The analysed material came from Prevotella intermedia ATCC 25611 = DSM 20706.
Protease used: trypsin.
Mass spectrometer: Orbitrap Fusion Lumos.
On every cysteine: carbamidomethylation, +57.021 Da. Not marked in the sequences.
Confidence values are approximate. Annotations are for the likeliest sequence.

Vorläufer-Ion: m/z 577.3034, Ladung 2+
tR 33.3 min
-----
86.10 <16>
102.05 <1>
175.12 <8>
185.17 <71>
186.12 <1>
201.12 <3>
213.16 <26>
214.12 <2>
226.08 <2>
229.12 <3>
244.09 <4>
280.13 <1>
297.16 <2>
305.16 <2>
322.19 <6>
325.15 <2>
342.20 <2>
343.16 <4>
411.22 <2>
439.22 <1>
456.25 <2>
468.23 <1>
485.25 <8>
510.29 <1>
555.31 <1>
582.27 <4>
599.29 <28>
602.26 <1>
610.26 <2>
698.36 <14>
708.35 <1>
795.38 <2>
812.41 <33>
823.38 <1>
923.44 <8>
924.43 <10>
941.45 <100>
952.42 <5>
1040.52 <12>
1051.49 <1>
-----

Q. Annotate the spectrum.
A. 175.12 y1 +R, 322.19 y2 +F, 485.25 y3 +Y, 599.29 y4 +N, 698.36 y5 +V, 812.41 y6 +N, 941.45 y7 +E, 1040.52 y8 +V, 213.16 b2 +LV, 342.20 b3 +E, 456.25 b4 +N, 555.31 b5 +V, 305.16 y2-NH3, 468.23 y3-NH3, 582.27 y4-NH3, 795.38 y6-NH3, 923.44 y7-H2O, 924.43 y7-NH3, 439.22 b4-NH3, 185.17 a2, 186.12 int(NV-CO), 201.12 int(VE-CO), 214.12 int(NV), 226.08 int(EN-H2O), 229.12 int(VE), 244.09 int(EN), 325.15 int(VEN-H2O), 343.16 int(VEN), 86.10 imm. L/I, 102.05 imm. E

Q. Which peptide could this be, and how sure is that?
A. LVENVNYFR
Match confidence: 99%